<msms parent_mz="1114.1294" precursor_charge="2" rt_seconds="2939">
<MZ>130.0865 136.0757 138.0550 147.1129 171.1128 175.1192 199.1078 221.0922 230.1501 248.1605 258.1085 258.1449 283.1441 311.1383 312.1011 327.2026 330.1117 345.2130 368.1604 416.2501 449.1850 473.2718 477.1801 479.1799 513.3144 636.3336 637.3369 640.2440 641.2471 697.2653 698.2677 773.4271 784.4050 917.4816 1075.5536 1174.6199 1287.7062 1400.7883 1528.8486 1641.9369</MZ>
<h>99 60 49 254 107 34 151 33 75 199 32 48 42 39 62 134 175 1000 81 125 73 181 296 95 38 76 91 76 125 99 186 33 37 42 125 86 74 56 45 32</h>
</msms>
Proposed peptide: KTVQELQLLVSAGSPYPAVAR
Conf.: 0.99
Modifications: none | Molecular formula: C100H167N27O30 | Monoisotopic mass: 2226.2372 Da | Precursor error: +3.2 ppm | Explained intensity: 15% | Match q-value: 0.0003 | Source protein: C4a anaphylatoxin (LOC100059239, A0A9L0R7H5) | Neutral mass: 2226.244 Da
Annotation: [(136.0757, "Y immonium"), (175.1192, "y1"), (230.1501, "b2"), (513.3144, "y5"), (773.4271, "y7"), (917.4816, "y9"), (1075.5536, "y11"), (1174.6199, "y12"), (1287.7062, "y13"), (1400.7883, "y14"), (1528.8486, "y15"), (1641.9369, "y16")]

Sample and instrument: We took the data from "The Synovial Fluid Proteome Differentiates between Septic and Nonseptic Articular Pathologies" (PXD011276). Species of origin: Equus caballus. Sample conditions: material: synovial fluid; health: osteochondrosis; extract: ProteoMiner low-abundance protein enrichment, on-bead tryptic digest. The digestion used trypsin. Instrument | Q Exactive.